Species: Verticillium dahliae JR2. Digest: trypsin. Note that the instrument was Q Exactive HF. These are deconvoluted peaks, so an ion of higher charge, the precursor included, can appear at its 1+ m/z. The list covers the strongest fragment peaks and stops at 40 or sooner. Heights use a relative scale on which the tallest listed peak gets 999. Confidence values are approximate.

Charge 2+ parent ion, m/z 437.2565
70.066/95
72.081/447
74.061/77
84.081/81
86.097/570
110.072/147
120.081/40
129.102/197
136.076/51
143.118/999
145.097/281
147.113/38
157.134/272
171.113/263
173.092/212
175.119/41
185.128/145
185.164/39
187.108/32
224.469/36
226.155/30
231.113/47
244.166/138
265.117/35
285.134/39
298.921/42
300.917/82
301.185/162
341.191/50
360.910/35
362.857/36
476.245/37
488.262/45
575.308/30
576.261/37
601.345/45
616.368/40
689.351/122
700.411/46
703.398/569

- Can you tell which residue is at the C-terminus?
  Lysine [K].

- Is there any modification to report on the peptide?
  None to report.

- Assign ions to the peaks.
  * 70.066 = imm P
* 72.081 = imm V
* 74.061 = imm T
* 84.081 = imm K-NH3
* 86.097 = imm L/I
* 129.102 = y1-H2O
* 143.118 = a2
* 147.113 = y1
* 171.113 = b2
* 187.108 = VS internal
* 226.155 = y2-H2O
* 244.166 = y2
* 301.185 = y3
* 616.368 = y6
* 703.398 = y7

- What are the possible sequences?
  AVSTTLGPK
Match probability: 98%

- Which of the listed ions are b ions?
  b2.

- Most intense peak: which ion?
  Ion a2 is the peak at m/z 143.118: the first 2 residues (AV), charge 1+, minus CO.

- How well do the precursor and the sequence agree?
  m/z (calc) = 437.2556; error = +2.0 ppm.